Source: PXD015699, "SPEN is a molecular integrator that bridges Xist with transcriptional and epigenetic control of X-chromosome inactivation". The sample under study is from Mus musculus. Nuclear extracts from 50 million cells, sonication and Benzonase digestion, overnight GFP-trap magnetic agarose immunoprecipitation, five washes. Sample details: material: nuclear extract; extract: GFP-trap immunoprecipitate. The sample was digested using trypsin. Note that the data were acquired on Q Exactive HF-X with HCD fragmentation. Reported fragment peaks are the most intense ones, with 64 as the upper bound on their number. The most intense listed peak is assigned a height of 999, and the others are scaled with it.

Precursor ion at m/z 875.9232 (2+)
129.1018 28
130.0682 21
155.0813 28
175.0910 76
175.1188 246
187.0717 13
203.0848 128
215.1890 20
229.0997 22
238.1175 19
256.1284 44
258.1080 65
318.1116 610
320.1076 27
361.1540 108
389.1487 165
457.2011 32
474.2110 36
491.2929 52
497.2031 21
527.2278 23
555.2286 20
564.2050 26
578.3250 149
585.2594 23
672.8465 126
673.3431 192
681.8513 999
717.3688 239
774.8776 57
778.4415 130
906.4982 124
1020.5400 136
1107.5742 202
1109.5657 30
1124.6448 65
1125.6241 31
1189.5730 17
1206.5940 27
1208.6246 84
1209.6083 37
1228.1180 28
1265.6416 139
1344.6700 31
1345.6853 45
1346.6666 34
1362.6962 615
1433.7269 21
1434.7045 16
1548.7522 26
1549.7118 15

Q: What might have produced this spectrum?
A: MADAPGTSNGATVSSTKR
Certainty: near certain, 99%
Next best: none

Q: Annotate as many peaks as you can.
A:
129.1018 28 ?
130.0682 21 ?
155.0813 28 int PG
175.0910 76 a2
175.1188 246 y1
187.0717 13 int AD
203.0848 128 b2
215.1890 20 ?
229.0997 22 ?
238.1175 19 int PGT-H2O
256.1284 44 int PGT
258.1080 65 int ADA
318.1116 610 b3
320.1076 27 ?
361.1540 108 a4
389.1487 165 b4
457.2011 32 int PGTSN
474.2110 36 ?
491.2929 52 y4
497.2031 21 ?
527.2278 23 ?
555.2286 20 ?
564.2050 26 ?
578.3250 149 y5
585.2594 23 ?
672.8465 126 y14-H2O++
673.3431 192 y14-NH3++
681.8513 999 y14++
717.3688 239 y15++
774.8776 57 y16++
778.4415 130 y7
906.4982 124 y9
1020.5400 136 y10
1107.5742 202 y11
1109.5657 30 ?
1124.6448 65 ?
1125.6241 31 ?
1189.5730 17 ?
1206.5940 27 ?
1208.6246 84 y12
1209.6083 37 ?
1228.1180 28 ?
1265.6416 139 y13
1344.6700 31 ?
1345.6853 45 ?
1346.6666 34 ?
1362.6962 615 y14
1433.7269 21 y15
1434.7045 16 ?
1548.7522 26 y16
1549.7118 15 ?

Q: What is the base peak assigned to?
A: m/z: 681.8513 | Ion: y14++ | Description: the last 14 residues (PGTSNGATVSSTKR), charge 2+

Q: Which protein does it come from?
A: Zinc finger protein 592 (Znf592, Q8BHZ4), residues 1102 to 1119; the same sequence is also encoded elsewhere (other genes: 1).

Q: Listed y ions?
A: y1, y4, y5, y7, y9, y10, y11, y12, y13, y14, y15 and y16.